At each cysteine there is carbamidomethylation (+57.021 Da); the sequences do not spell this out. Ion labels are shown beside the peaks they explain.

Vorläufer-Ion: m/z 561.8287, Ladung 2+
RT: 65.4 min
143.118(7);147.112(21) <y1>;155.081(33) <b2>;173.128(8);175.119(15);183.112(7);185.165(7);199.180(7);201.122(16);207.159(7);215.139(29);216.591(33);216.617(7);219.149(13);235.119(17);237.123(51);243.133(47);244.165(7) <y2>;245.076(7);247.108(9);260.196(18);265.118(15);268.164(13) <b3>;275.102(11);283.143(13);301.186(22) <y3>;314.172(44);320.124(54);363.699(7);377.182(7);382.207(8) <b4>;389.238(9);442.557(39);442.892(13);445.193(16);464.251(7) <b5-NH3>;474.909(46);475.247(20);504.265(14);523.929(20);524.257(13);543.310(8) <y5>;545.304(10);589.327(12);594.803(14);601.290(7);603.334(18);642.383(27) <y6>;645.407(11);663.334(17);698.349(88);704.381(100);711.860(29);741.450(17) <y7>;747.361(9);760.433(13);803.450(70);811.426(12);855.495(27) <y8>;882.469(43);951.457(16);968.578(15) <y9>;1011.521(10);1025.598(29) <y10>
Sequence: PGLNVVLEGPK
Match confidence: 99%
Formula: C51H87N13O15
Monoisotopic mass: 1121.6445 Da
Precursor error: -1.4 ppm
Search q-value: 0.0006
Neutral mass: 1121.643 Da

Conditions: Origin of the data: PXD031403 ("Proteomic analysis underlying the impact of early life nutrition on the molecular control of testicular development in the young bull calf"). The origin of the sample is Bos taurus. Sample conditions: material: testes parenchyma. The proteins were cleaved with trypsin. Acquired on Q Exactive with HCD.